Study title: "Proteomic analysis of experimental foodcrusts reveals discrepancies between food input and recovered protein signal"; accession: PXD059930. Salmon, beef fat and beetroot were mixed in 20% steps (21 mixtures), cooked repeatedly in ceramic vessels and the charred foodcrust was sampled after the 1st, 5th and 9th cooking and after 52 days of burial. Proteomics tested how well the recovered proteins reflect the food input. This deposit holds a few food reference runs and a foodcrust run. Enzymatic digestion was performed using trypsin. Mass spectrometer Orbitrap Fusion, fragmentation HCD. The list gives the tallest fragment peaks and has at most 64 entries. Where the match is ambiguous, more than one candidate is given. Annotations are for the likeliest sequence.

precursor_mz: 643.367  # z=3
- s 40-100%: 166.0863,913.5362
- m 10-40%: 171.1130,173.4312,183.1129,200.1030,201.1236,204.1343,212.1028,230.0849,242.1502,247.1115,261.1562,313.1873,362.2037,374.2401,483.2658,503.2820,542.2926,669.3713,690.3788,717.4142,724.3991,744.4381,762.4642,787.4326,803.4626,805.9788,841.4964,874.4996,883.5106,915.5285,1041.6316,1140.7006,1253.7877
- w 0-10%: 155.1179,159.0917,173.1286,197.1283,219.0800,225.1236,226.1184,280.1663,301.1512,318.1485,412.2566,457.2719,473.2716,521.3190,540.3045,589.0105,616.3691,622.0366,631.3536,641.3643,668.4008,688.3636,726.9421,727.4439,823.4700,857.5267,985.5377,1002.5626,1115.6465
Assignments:
* 204.13 = y2
* 261.16 = y3
* 374.24 = y4
* 503.28 = y5
* 616.37 = y6
* 717.41 = y7
* 913.54 = y9
* 457.27 = y9^2+
* 1041.63 = y10
* 521.32 = y10^2+
* 1140.70 = y11
* 1253.79 = y12
* 726.94 = y14^2+
* 762.46 = y15^2+
* 805.98 = y16^2+
* 841.50 = y17^2+
* 247.11 = b2
* 318.15 = b3
* 183.11 = b2-CH4SO
* 724.40 = b8-CH4SO
* 823.47 = b9-CH4SO
* 622.04 = precursor-CH4SO^3+
* 301.15 = internal ASAA
* 313.19 = internal AQL
* 412.26 = internal AQLV
* 540.30 = internal PVTLE
* 727.44 = y14^2+ M+1
Hits:
1. VM[+15.9949]ASAAQLVKPVTLELGGK (99%)
Mods: oxidation on M2; Formula: C85H150N22O26S; Calculated monoisotopic mass: 1927.0812 Da; Matched intensity: 47%; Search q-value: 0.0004; Residues whose order the peaks leave open: V1-M2, A6-Q7, P11-V12, G18-K19